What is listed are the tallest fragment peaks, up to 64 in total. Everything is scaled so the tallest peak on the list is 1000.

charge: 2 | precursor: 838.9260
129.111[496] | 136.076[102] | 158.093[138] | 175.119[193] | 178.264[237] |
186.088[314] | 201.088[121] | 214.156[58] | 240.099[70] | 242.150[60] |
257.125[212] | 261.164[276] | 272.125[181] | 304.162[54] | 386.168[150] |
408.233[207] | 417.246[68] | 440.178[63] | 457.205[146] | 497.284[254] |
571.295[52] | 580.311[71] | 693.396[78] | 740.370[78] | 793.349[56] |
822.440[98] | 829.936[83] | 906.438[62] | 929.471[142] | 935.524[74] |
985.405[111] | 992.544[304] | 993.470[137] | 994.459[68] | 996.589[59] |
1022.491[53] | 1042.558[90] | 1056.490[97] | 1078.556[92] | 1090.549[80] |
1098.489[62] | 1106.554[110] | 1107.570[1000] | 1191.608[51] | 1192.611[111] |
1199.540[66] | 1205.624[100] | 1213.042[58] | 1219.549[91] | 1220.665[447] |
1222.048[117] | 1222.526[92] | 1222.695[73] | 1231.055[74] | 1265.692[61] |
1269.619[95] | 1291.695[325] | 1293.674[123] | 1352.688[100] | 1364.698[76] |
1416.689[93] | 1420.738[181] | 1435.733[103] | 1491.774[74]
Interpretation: NAAEALN[Deamidated]GLELYIER
Chance of being right: 99%
Competing matches: -
Precursor mass error: -2.5 ppm | Explained intensity: 51% | Bonds covered: 13 of 14 | Protein match: Ribosome maturation factor RimM (rimM, Q2K381) | Location: 72-86 | Observed mass: 1675.837 Da
Fragment matches:
y9 1107.570
y10 1220.665
y11 1291.695
b2 186.088
y8 992.544
b3 257.125
y1 175.119
y12 1420.738
int. AAE 272.125
b4 386.168
b5 457.205
a2 158.093
int. AE 201.088
immonium Y 136.076
y6 822.440
y9-NH3 1090.549
y5 693.396
y13 1491.774
y7 935.524
y4 580.311
b3-NH3 240.099
y3 417.246
b5-NH3 440.178
y2 304.162

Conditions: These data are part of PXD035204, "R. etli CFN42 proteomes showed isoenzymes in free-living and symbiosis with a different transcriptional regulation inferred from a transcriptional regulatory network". The sample is from Rhizobium etli CFN 42. Recorded for this sample: strain: CFN42; material: free-living cells; setting: free-living culture; time: 6 h growth; medium: minimal medium with ammonium chloride and succinate. The sample was digested using trypsin. Spectra were recorded on LTQ using HCD fragmentation.